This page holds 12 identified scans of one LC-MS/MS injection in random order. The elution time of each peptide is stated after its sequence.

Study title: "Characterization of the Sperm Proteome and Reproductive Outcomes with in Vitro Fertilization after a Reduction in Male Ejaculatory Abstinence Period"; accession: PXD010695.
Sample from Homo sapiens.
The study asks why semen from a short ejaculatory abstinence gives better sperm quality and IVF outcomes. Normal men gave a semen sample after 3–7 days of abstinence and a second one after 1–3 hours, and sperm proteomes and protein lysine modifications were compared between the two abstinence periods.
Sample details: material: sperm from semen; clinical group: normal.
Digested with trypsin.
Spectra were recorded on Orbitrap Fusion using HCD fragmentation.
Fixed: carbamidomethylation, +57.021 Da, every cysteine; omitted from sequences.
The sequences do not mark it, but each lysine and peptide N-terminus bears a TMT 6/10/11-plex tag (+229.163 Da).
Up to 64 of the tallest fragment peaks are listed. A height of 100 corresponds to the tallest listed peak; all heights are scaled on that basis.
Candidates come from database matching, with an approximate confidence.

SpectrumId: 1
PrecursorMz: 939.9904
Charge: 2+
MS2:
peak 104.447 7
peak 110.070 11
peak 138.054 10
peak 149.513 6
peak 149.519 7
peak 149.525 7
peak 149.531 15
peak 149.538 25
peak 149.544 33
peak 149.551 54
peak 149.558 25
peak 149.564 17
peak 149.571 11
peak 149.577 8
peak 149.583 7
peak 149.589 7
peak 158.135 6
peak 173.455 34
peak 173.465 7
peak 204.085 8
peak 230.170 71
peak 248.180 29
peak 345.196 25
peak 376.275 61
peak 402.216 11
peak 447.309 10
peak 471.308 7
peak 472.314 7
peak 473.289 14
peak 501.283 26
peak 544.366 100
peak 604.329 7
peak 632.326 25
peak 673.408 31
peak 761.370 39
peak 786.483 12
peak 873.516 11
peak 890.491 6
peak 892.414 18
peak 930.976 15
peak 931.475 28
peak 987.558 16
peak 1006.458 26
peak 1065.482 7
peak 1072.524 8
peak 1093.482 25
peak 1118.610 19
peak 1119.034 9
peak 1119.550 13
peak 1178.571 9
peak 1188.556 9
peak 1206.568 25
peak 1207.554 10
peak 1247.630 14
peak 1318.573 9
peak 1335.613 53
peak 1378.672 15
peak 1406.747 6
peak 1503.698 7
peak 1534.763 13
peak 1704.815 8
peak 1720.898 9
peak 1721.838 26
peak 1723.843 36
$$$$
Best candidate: DGVMEMNSIEPAK [very high]
Peak identities: y1+ +K (376.275), y2+ +A (447.309), y3+ +P (544.366), y4+ +E (673.408), y5+ +I (786.483), y6+ +S (873.516), y7+ +N (987.558), y8+ +M (1118.610), y9+ +E (1247.630), y10+ +M (1378.672), y12+ +GV (1534.763), b1+ +D (345.196), b2+ +G (402.216), b3+ +V (501.283), b4+ +M (632.326), b5+ +E (761.370), b6+ +M (892.414), b7+ +N (1006.458), b8+ +S (1093.482), b9+ +I (1206.568), b10+ +E (1335.613), b12+ +PA (1503.698), b9-H2O+ (1188.556), b10-NH3+ (1318.573), a3+ (473.289), a4+ (604.329), a8+ (1065.482), a9+ (1178.571), p-H2O++ (930.976), p-NH3++ (931.475), cleaved tag (230.170)
tR = 24.4 min

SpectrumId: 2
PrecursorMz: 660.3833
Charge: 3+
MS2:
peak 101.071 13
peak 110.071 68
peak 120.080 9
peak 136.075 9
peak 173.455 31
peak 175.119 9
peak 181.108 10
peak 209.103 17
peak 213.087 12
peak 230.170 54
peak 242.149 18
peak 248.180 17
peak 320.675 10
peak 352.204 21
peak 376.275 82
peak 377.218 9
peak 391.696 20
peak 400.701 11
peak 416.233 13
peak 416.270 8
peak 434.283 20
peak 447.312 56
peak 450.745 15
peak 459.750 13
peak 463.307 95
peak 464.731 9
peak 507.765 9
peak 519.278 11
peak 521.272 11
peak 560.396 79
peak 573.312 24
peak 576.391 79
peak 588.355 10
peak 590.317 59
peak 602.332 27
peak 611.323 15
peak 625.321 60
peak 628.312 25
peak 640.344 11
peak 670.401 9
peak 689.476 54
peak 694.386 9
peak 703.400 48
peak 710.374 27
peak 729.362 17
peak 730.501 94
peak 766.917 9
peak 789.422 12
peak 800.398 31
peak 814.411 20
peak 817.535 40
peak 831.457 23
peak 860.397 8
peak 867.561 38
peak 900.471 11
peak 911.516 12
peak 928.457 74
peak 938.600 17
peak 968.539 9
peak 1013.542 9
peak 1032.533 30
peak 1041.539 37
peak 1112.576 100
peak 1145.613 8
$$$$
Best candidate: GPEDTAQLAHAVLAK [high]
Peak identities: y1+ +K (376.275), y2+ +A (447.312), y3+ +L (560.396), y5+ +AV (730.501), y6+ +H (867.561), y6++ (434.283), y7+ +A (938.600), b4+ (628.312), b5+ +T (729.362), b6+ +A (800.398), b7+ +Q (928.457), b8+ +L (1041.539), b9+ +A (1112.576), b10++ +H (625.321), b12++ +AV (710.374), b13++ +L (766.917), a8+ (1013.542), internal-AH-CO (181.108), internal-AH (209.103), internal-QL (242.149), imm(Q) (101.071), imm(H) (110.071), cleaved tag (230.170)
tR = 26.7 min

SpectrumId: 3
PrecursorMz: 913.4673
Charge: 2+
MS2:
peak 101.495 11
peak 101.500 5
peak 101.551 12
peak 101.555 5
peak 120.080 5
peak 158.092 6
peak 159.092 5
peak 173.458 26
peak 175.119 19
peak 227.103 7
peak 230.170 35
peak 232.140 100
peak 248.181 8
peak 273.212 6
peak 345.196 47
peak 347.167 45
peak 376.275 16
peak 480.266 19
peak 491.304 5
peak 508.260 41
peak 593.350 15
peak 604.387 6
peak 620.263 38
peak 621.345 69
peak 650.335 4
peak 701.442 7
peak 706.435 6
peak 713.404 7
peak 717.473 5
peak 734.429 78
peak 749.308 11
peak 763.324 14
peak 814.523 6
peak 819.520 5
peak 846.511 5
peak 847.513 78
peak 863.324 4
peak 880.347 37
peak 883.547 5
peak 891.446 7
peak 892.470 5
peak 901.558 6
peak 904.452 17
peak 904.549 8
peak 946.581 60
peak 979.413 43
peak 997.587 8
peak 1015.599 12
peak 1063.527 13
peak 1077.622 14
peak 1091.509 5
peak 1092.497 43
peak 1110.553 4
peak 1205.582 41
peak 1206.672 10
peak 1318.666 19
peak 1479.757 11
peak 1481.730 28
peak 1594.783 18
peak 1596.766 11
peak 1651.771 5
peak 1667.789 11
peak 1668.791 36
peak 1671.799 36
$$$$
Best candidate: DYLLLVMEGTDDGR [very high]
Peak identities: y1+ +R (175.119), y2+ +G (232.140), y3+ +D (347.167), y6+ +GTD (620.263), y7+ +E (749.308), y8+ +M (880.347), y9+ +V (979.413), y10+ +L (1092.497), y11+ +L (1205.582), y12+ +L (1318.666), y13+ +Y (1481.730), b1+ +D (345.196), b2+ +Y (508.260), b3+ +L (621.345), b4+ +L (734.429), b5+ +L (847.513), b6+ +V (946.581), b7+ +M (1077.622), b8+ +E (1206.672), b11+ +GTD (1479.757), b12+ +D (1594.783), y1-NH3+ (158.092), y8-NH3+ (863.324), a2+ (480.266), a3+ (593.350), a4+ (706.435), a5+ (819.520), p-H2O++ (904.452), cleaved tag (230.170)
tR = 34.6 min

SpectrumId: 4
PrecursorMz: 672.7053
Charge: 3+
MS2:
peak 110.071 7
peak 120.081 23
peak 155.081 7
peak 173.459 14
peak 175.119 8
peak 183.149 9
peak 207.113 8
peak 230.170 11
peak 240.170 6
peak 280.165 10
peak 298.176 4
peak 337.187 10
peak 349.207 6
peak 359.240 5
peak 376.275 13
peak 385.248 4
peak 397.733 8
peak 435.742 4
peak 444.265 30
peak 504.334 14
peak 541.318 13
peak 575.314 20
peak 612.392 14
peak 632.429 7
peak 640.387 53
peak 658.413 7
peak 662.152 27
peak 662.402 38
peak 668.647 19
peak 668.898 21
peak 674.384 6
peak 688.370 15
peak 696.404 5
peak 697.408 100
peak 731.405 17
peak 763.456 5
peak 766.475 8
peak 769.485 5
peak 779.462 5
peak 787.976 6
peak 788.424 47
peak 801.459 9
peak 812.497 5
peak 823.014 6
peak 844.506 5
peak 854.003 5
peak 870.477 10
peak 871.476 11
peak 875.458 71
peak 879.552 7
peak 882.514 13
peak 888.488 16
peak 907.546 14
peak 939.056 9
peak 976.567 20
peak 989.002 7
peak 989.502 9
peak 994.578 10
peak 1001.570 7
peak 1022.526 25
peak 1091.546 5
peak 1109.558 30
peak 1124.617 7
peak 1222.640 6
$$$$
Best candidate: VDPVGPLSFSGGVSELAR [very high]
Peak identities: y1+ +R (175.119), y3+ +LA (359.240), y5+ +SE (575.314), y6+ +V (674.384), y7+ +G (731.405), y8+ +G (788.424), y9+ +S (875.458), y10+ +F (1022.526), y11+ +S (1109.558), y12+ +L (1222.640), b2+ +VD (444.265), b3+ +P (541.318), b4+ +V (640.387), b5+ +G (697.408), b7+ +PL (907.546), b8+ +S (994.578), y11-H2O+ (1091.546), b8-H2O+ (976.567), a4+ (612.392), a7+ (879.552), internal-GP (155.081), internal-PLS-H2O (280.165), internal-PLS (298.176), imm(F) (120.081), cleaved tag (230.170)
tR = 31.7 min

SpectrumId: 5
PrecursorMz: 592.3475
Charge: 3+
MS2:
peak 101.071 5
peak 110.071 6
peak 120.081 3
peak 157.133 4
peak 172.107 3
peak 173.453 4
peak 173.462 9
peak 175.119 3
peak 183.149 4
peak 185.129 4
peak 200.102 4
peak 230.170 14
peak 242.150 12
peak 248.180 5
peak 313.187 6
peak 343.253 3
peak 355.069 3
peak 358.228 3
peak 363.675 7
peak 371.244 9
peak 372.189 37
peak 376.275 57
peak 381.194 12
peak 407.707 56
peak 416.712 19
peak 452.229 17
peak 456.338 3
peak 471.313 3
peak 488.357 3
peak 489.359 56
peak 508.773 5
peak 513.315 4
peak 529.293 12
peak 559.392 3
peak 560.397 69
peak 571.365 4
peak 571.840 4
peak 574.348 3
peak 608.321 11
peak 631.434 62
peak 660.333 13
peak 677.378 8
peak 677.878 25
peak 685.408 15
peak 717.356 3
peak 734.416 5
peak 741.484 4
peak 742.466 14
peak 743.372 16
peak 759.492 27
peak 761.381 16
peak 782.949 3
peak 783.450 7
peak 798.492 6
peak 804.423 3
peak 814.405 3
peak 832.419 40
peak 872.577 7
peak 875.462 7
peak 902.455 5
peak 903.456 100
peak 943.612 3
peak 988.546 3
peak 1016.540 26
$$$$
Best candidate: QGNMTAALQAALK [very high]
Peak identities: y1+ +K (376.275), y2+ +L (489.359), y3+ +A (560.397), y4+ +A (631.434), y5+ +Q (759.492), y6+ +L (872.577), y7+ +A (943.612), b1+ +Q (358.228), b3+ +GN (529.293), b4+ +M (660.333), b5+ +T (761.381), b6+ +A (832.419), b7+ +A (903.456), b8+ +L (1016.540), y5-NH3+ (742.466), b5-H2O+ (743.372), b6-H2O+ (814.405), a6+ (804.423), a7+ (875.462), a8+ (988.546), internal-AL-CO (157.133), internal-QA-CO (172.107), internal-AL (185.129), internal-QA (200.102), internal-LQ (242.150), internal-ALQ (313.187), imm(Q) (101.071), cleaved tag (230.170)
tR = 29.2 min

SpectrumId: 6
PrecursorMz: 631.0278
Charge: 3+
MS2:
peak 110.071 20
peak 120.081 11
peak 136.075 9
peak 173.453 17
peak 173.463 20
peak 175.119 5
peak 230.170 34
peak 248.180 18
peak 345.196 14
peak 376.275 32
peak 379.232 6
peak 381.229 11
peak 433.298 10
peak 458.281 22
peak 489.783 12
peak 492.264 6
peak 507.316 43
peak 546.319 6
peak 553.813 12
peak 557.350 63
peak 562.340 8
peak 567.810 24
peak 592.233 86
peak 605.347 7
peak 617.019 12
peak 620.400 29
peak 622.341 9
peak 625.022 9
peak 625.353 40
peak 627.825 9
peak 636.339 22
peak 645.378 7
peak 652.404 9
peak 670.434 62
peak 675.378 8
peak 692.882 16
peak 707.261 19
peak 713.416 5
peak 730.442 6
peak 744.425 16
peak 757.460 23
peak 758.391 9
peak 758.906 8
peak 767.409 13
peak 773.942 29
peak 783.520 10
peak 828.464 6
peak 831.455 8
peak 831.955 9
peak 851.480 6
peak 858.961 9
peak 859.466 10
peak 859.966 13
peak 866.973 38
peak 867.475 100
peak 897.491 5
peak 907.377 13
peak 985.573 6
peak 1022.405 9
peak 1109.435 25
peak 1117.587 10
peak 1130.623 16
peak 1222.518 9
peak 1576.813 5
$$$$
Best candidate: DFLRPFEHIMK [very high]
Peak identities: y1+ +K (376.275), y2+ +M (507.316), y3+ +I (620.400), y4+ +H (757.460), y4++ (379.232), y7+ +PFE (1130.623), y10++ +FLR (773.942), b1+ +D (345.196), b2+ +F (492.264), b3+ +L (605.347), b4++ +R (381.229), b7++ +PFE (567.810), b8++ +H (636.339), b9++ +I (692.882), b4-NH3+ (744.425), b7-NH3+ (1117.587), b8-NH3++ (627.825), p-H2O+++ (625.022), p-NH3+++ (625.353), imm(H) (110.071), imm(F) (120.081), cleaved tag (230.170)
tR = 29.2 min

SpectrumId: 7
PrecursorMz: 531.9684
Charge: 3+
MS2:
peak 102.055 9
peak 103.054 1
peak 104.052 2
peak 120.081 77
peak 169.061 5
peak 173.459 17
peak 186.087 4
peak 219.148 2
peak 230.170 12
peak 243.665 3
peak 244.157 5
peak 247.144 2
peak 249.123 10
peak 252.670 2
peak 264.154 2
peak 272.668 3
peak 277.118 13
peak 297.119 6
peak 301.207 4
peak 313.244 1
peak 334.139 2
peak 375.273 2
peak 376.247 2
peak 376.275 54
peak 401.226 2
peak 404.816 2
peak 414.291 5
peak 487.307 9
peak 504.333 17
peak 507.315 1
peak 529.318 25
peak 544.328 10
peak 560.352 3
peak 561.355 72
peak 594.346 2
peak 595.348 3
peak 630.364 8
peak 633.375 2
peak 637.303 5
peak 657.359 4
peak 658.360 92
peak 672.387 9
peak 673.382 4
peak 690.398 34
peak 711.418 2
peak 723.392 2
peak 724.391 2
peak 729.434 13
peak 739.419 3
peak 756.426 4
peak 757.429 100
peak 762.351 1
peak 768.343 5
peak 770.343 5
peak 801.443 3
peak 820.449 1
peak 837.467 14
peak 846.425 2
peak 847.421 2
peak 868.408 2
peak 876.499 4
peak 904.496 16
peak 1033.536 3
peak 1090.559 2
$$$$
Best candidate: AIDEVFEGQK [very high]
Peak identities: y1+ +K (376.275), y2+ +Q (504.333), y2++ (252.670), y3+ +G (561.355), y4+ +E (690.398), y5+ +F (837.467), b1+ +A (301.207), b2+ +I (414.291), b3+ +D (529.318), b4+ +E (658.360), b5+ +V (757.429), b6+ +F (904.496), b7+ +E (1033.536), b8+ +G (1090.559), y2-NH3+ (487.307), y2-NH3++ (244.157), y3-NH3+ (544.328), y3-NH3++ (272.668), y4-H2O+ (672.387), b5-H2O+ (739.419), a4+ (630.364), a5+ (729.434), a6+ (876.499), internal-GQ (186.087), internal-VF-CO (219.148), internal-VF (247.144), internal-FE-CO (249.123), internal-FE (277.118), internal-FEG (334.139), imm(E) (102.055), imm(F) (120.081), cleaved tag (230.170)
Apparently also in the isolation window: YDEMVESMK (3+), giving y2+ (507.315), y3+ (594.346), b3+ (637.303), y4+ (723.392), b4+ (768.343)
tR = 26.0 min

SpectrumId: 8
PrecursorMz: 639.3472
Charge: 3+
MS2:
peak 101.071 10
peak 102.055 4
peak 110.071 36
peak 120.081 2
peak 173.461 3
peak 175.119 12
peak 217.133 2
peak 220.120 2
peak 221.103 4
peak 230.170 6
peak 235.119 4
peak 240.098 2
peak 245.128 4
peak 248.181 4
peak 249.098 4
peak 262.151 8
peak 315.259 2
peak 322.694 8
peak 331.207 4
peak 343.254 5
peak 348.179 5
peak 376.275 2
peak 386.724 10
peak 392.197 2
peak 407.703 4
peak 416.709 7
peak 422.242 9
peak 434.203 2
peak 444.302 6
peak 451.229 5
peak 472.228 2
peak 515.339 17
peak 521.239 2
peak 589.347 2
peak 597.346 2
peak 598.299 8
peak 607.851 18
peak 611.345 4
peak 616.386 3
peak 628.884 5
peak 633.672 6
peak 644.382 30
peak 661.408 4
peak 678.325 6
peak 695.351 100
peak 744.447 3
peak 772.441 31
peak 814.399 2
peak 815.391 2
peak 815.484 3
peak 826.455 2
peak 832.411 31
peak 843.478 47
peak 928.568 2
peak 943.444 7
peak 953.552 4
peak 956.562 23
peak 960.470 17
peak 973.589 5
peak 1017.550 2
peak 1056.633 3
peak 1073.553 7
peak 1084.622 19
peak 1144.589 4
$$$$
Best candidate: LTAEQALQHPFFER [very high]
Peak identities: y1+ +R (175.119), y3+ +FE (451.229), y4+ +F (598.299), y5+ +P (695.351), y5++ (348.179), y6+ +H (832.411), y6++ (416.709), y7+ +Q (960.470), y8+ +L (1073.553), y9+ +A (1144.589), b1+ +L (343.254), b2+ +T (444.302), b3+ +A (515.339), b4+ +E (644.382), b5+ +Q (772.441), b6+ +A (843.478), b7+ +L (956.562), b8+ +Q (1084.622), b9++ +H (611.345), y3-NH3+ (434.203), y5-NH3+ (678.325), y6-H2O+ (814.399), y6-NH3+ (815.391), y6-H2O++ (407.703), y7-NH3+ (943.444), y7-NH3++ (472.228), b6-NH3+ (826.455), a1+ (315.259), a4+ (616.386), a5+ (744.447), a6+ (815.484), a7+ (928.568), p-NH3+++ (633.672), internal-PF-CO (217.133), internal-HP (235.119), internal-PF (245.128), internal-PFF (392.197), internal-PFFE (521.239), imm(Q) (101.071), imm(E) (102.055), imm(H) (110.071), imm(F) (120.081), cleaved tag (230.170)
tR = 27.1 min

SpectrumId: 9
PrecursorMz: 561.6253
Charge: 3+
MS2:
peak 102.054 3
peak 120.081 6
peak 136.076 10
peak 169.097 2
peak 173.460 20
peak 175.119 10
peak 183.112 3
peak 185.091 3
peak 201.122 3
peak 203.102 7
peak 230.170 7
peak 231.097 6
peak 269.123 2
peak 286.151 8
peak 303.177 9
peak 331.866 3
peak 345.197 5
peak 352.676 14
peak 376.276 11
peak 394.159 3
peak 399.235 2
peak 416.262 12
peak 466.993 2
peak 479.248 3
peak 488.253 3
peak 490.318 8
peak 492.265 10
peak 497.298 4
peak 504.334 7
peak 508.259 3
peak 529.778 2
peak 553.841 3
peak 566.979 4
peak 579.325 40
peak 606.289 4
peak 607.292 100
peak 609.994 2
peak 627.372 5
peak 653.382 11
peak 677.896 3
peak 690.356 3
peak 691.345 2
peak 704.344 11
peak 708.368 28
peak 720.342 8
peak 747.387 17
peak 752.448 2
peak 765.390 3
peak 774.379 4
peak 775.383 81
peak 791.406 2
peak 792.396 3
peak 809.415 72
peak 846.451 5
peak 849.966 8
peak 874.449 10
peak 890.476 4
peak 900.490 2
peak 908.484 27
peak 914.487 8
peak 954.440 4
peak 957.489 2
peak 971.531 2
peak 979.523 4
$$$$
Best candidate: DFDPAVTEYIQR [very high]
Peak identities: y1+ +R (175.119), y2+ +Q (303.177), y3+ +I (416.262), y4+ +Y (579.325), y5+ +E (708.368), y6+ +T (809.415), y7+ +V (908.484), y8+ +A (979.523), b1+ +D (345.197), b2+ +F (492.265), b3+ +D (607.292), b4+ +P (704.344), b5+ +A (775.383), b6+ +V (874.449), y2-NH3+ (286.151), y3-NH3+ (399.235), y5-H2O+ (690.356), y5-NH3+ (691.345), y6-H2O+ (791.406), y6-NH3+ (792.396), y7-H2O+ (890.476), b7-H2O+ (957.489), a5+ (747.387), a6+ (846.451), internal-PA (169.097), internal-VT-H2O (183.112), internal-VT (201.122), internal-TE-CO (203.102), internal-TE (231.097), internal-TEY (394.159), imm(E) (102.054), imm(F) (120.081), imm(Y) (136.076), cleaved tag (230.170)
tR = 27.4 min

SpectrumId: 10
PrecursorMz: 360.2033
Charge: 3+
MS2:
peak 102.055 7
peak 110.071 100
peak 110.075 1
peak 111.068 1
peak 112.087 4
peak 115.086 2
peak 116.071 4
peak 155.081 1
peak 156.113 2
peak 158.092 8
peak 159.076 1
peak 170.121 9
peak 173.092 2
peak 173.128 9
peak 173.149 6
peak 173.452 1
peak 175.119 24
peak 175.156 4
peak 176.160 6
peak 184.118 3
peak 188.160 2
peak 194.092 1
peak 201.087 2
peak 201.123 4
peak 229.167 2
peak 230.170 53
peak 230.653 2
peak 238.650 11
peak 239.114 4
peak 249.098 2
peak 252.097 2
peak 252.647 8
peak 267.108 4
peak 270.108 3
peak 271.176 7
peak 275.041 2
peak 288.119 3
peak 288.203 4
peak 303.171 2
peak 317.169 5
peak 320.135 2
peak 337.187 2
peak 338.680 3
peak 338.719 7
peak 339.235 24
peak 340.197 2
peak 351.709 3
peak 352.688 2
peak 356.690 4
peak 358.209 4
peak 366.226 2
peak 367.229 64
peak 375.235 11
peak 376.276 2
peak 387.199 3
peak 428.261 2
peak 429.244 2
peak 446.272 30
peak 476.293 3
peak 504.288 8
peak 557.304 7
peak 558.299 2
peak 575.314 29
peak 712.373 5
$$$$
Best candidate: HHEASIR [very high]
Peak identities: y1+ +R (175.119), y2+ +I (288.203), y3+ +S (375.235), y4+ +A (446.272), y5+ +E (575.314), y6+ +H (712.373), y6++ (356.690), b1+ +H (367.229), b1++ (184.118), b2+ +H (504.288), b2++ (252.647), b3++ +E (317.169), b4++ +A (352.688), y1-NH3+ (158.092), y2-NH3+ (271.176), y3-NH3+ (358.209), y4-H2O+ (428.261), y4-NH3+ (429.244), y5-H2O+ (557.304), b5-H2O++ (387.199), a1+ (339.235), a2+ (476.293), internal-AS (159.076), internal-EA-CO (173.092), internal-SI-CO (173.128), internal-EA (201.087), internal-SI (201.123), internal-HE-CO (239.114), internal-HE-H2O (249.098), internal-HE (267.108), internal-EAS-H2O (270.108), internal-EAS (288.119), imm(E) (102.055), imm(H) (110.071), imm(R-NH3) (112.087), cleaved tag (230.170)
tR = 5.9 min

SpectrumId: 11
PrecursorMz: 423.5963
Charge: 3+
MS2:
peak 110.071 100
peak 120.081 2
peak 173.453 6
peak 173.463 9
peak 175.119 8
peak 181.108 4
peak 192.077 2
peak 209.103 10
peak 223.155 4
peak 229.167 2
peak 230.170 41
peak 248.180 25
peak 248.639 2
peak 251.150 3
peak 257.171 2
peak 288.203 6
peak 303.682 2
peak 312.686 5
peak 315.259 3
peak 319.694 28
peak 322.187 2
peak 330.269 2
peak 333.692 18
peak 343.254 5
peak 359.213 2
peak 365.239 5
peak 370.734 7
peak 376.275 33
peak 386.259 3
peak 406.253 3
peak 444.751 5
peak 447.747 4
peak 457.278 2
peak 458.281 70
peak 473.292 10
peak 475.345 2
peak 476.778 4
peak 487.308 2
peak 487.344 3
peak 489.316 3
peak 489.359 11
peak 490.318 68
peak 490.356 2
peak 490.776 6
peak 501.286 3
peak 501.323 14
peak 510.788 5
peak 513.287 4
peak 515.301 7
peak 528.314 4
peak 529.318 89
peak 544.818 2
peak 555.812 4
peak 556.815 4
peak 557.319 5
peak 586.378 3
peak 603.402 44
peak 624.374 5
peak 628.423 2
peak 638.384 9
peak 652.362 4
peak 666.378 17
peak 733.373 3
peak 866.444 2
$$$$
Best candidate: IDAHLNK [very high]
Peak identities: y1+ +K (376.275), y2+ +N (490.318), y3+ +L (603.402), y4++ +H (370.734), y5++ +A (406.253), b1+ +I (343.254), b2+ +D (458.281), b3+ +A (529.318), b4+ +H (666.378), b4++ (333.692), y2-NH3+ (473.292), y3-NH3+ (586.378), a1+ (315.259), a3+ (501.323), a4+ (638.384), internal-AH-CO (181.108), internal-AH (209.103), internal-HL-CO (223.155), internal-HL (251.150), internal-AHL (322.187), imm(H) (110.071), cleaved tag (230.170)
tR = 17.3 min

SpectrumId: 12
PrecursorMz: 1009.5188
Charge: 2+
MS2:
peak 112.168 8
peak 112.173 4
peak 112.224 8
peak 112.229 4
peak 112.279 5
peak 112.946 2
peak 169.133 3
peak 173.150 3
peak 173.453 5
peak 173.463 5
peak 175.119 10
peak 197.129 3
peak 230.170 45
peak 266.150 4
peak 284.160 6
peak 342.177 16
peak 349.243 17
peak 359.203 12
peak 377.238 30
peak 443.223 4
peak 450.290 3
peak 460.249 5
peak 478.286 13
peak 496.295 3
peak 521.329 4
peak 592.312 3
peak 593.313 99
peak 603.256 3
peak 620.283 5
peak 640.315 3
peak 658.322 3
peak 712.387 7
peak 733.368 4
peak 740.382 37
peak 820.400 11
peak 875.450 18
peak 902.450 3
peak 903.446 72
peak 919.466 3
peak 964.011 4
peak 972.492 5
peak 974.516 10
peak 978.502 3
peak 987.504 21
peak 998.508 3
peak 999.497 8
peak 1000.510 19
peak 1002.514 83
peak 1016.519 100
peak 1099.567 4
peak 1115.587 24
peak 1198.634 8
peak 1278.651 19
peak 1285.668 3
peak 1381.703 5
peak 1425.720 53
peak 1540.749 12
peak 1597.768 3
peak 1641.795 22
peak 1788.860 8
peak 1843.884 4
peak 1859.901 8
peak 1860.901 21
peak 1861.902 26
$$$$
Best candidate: FTDFYVPVSLCTPSR [very high]
Peak identities: y1+ +R (175.119), y3+ +PS (359.203), y4+ +T (460.249), y5+ +C (620.283), y6+ +L (733.368), y7+ +S (820.400), y8+ +V (919.466), y9+ +P (1016.519), y10+ +V (1115.587), y11+ +Y (1278.651), y12+ +F (1425.720), y13+ +D (1540.749), y14+ +T (1641.795), b1+ +F (377.238), b2+ +T (478.286), b3+ +D (593.313), b4+ +F (740.382), b5+ +Y (903.446), b6+ +V (1002.514), b7+ +P (1099.567), b8+ +V (1198.634), b9+ +S (1285.668), y3-NH3+ (342.177), y4-NH3+ (443.223), y5-NH3+ (603.256), y9-H2O+ (998.508), y9-NH3+ (999.497), a1+ (349.243), a2+ (450.290), a4+ (712.387), a5+ (875.450), a6+ (974.516), p-H2O++ (1000.510), internal-VP-CO (169.133), internal-VP (197.129), internal-PVS-H2O (266.150), internal-PVS (284.160), internal-PVSLCT (658.322), cleaved tag (230.170)
tR = 33.1 min